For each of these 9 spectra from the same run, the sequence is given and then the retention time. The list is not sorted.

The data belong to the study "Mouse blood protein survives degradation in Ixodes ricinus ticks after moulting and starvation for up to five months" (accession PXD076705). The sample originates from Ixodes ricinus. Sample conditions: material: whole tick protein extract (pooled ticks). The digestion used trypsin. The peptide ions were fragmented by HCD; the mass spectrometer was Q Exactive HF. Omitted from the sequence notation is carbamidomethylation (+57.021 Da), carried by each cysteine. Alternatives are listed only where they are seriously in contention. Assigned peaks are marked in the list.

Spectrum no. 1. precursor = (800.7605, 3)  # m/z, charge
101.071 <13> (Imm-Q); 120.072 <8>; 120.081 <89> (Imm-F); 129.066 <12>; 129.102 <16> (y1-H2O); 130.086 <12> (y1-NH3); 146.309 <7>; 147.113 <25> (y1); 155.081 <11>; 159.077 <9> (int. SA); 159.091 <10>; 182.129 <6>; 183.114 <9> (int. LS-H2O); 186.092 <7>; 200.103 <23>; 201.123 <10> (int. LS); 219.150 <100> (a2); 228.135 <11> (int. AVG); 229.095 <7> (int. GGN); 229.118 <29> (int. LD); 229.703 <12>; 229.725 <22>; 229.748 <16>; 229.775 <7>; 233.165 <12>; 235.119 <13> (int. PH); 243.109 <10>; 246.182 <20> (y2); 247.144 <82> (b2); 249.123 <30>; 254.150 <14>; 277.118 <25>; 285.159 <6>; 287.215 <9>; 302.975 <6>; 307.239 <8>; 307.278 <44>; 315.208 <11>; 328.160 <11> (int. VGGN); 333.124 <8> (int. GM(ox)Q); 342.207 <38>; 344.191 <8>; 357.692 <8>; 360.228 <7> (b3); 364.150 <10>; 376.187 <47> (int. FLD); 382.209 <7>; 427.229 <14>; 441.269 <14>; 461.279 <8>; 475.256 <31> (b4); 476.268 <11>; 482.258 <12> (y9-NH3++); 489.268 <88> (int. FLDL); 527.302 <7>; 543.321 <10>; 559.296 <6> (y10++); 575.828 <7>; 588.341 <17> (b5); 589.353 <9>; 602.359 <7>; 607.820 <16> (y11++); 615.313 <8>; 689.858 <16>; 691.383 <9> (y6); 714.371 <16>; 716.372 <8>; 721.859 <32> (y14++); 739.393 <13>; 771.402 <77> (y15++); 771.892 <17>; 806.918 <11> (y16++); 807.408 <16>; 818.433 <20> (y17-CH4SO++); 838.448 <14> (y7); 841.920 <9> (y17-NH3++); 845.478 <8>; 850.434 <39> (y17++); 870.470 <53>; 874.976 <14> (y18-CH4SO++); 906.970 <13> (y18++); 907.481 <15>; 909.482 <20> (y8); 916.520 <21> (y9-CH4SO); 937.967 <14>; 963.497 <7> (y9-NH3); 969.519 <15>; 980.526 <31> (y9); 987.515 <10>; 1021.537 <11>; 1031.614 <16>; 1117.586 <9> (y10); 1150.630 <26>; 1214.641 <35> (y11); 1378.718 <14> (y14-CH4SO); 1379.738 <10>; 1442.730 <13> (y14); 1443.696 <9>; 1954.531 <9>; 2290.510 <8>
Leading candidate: VFLDLLSAVGGNPHAAFGM(ox)QLVK
How sure: very strong
Retention time: 59.6 min

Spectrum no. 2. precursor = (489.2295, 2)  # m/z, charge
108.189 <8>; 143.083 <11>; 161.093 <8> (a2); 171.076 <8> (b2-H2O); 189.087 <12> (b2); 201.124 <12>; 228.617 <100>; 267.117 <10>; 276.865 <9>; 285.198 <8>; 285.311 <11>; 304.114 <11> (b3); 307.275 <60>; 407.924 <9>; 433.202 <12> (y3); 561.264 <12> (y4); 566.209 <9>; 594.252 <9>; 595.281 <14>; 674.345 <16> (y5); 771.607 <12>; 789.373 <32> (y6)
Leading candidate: STDLQEER
How sure: very strong
Retention time: 22.4 min

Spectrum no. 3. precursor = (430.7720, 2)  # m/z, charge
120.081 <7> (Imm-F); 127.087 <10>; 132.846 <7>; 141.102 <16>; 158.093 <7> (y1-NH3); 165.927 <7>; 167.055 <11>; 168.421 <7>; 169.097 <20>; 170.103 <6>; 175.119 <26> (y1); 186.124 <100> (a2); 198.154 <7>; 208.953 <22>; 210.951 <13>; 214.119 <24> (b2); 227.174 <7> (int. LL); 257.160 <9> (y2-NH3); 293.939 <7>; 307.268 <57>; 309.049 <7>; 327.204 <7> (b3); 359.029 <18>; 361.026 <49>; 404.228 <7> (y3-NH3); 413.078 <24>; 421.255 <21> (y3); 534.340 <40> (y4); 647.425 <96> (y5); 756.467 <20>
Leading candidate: NVLLFVR
How sure: strong
Retention time: 45.5 min

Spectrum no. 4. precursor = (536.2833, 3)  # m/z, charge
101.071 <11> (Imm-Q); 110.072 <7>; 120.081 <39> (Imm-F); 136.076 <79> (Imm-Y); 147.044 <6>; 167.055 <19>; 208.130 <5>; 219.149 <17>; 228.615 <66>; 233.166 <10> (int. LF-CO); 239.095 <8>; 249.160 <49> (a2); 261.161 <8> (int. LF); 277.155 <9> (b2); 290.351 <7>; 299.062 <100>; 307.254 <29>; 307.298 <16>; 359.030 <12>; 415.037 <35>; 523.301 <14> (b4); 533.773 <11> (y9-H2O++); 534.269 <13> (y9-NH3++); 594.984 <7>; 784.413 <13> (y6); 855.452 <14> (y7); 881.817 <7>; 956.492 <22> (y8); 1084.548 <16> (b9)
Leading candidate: YLFVQTANFYRGK
How sure: very strong
Retention time: 43.8 min

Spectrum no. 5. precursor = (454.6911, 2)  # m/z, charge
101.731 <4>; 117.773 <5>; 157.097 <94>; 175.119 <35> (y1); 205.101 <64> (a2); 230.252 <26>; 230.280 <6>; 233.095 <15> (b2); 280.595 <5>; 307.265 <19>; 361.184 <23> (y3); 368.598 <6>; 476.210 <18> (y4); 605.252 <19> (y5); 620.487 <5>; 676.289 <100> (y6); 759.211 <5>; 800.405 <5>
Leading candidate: TMAEDADR
How sure: very strong
Retention time: 20.7 min

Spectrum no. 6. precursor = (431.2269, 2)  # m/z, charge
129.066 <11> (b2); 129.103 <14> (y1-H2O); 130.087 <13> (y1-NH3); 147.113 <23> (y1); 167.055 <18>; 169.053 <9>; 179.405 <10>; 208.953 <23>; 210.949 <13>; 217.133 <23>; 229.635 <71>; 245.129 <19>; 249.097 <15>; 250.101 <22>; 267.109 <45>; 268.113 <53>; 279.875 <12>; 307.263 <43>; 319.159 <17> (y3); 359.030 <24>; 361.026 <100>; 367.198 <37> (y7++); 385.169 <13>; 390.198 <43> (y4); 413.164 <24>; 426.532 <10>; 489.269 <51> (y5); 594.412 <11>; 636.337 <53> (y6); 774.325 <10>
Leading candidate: AGPFVAGDK
How sure: very strong
Retention time: 27.5 min

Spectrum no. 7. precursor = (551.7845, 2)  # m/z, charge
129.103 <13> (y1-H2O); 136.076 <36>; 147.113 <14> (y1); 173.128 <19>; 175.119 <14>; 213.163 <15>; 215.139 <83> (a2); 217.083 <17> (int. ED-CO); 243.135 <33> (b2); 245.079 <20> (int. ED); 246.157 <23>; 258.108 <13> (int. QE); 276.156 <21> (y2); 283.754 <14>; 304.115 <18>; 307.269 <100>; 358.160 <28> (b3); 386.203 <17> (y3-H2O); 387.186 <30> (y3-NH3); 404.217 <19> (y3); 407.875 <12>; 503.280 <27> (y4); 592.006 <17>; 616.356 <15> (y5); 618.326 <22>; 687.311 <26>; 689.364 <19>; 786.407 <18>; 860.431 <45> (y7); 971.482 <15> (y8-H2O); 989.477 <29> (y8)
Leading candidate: LEDELVQEK
How sure: very strong
Retention time: 32.6 min

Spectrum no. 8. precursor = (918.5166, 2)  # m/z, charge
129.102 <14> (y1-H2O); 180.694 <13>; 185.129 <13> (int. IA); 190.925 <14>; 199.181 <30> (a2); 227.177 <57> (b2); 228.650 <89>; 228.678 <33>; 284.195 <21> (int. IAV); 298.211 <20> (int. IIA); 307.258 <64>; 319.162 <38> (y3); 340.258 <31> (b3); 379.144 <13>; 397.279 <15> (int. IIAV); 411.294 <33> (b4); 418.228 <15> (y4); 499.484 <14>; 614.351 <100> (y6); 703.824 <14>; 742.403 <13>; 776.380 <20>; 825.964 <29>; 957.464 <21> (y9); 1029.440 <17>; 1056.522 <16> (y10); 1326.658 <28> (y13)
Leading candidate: LIIAVGNVVNNDPVVGDK
How sure: very strong
Retention time: 50.5 min

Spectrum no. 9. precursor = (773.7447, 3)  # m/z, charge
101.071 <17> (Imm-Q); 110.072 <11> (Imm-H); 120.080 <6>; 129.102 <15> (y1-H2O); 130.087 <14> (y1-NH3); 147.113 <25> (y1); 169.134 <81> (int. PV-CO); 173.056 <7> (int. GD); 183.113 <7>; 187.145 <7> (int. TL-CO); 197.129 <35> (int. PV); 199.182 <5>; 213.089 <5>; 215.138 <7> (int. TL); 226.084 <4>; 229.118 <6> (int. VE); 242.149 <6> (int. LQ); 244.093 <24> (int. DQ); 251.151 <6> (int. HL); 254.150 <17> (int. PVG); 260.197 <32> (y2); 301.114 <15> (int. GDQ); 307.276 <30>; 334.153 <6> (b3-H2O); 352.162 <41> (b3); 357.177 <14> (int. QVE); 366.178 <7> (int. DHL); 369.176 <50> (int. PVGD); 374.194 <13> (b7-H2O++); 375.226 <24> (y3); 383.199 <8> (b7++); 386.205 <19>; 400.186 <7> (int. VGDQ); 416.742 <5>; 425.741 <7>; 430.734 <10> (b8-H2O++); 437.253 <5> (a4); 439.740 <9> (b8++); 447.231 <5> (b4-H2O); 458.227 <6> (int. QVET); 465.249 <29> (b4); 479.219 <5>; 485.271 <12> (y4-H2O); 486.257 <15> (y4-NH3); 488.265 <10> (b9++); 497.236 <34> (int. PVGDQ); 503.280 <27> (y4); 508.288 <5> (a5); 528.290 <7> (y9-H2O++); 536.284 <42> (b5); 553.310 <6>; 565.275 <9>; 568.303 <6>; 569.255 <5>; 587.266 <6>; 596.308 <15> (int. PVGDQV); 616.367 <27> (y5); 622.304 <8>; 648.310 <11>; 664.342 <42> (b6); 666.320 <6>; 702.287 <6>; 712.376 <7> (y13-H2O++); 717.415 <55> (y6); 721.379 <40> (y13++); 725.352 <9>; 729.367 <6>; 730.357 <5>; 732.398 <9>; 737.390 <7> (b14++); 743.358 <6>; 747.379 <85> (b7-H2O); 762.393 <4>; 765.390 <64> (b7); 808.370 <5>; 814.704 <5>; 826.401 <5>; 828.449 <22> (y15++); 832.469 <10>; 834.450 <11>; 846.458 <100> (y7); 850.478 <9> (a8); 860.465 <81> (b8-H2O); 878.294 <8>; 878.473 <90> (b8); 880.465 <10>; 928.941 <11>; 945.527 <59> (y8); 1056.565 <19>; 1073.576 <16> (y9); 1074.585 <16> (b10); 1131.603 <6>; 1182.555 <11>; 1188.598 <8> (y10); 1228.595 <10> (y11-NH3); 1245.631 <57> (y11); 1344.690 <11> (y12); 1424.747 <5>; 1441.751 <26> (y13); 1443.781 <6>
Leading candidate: VDHLAQTLPVGDQVETLQDLK
How sure: very strong
Retention time: 49.3 min